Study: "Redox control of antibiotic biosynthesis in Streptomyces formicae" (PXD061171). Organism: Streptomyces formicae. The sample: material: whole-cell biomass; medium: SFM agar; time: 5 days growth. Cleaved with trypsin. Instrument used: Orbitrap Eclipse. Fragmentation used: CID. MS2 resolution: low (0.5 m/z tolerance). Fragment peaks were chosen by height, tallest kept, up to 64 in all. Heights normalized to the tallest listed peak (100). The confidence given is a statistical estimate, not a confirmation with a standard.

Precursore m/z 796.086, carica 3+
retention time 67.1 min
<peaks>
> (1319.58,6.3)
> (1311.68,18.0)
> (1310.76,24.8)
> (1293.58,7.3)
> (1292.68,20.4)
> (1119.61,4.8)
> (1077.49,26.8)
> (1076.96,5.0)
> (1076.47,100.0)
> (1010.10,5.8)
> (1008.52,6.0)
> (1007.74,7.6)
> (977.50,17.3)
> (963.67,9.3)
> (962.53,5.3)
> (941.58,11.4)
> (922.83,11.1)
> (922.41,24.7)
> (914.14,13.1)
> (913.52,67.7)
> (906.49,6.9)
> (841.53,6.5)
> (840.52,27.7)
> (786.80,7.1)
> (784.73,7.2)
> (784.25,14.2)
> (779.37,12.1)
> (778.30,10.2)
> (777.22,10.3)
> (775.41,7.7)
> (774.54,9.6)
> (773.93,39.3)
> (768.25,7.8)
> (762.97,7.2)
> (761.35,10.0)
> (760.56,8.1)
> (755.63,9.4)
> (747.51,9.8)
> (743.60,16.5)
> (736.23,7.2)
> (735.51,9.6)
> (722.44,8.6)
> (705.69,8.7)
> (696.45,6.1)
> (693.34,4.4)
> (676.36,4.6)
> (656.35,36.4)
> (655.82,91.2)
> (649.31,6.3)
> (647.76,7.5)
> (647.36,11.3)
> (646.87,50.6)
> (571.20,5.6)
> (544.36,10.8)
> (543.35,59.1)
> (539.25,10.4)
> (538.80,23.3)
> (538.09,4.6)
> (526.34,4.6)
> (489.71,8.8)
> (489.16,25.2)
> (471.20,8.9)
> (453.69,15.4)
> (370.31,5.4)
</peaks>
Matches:
* (tmtpro)-EDLDEAVPSGQTPTVPASLR (90%)
Mods: a TMTpro tag on the N-terminus; Calculated mass: 2385.2348 Da; Bonds covered: 7 of 19; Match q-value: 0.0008; Source protein: Putative ABC transporter integral membrane protein (KY5_0390, A0A291Q1M7); Location: 61-80; Protein's organism: Streptomyces formicae
Peak identities: y5+ at 543.35, y7+ +TV at 743.60, y8+ +P at 840.52, y9+ +T at 941.58, y9++ at 471.20, y13+ at 1310.76, y13++ at 655.82, y14++ +V at 705.69, b5+ at 906.49, b6+ +A at 977.50, b7+ +V at 1076.47, b7++ at 538.80, b12++ at 773.93, b15++ +PTV at 922.41, y13-H2O+ at 1292.68, y13-H2O++ at 646.87, y14-H2O++ at 696.45, b15-H2O++ at 913.52, y5+ isotope at 544.36, y8+ isotope at 841.53, y13-H2O+ isotope at 1293.58, y13+ isotope at 1311.68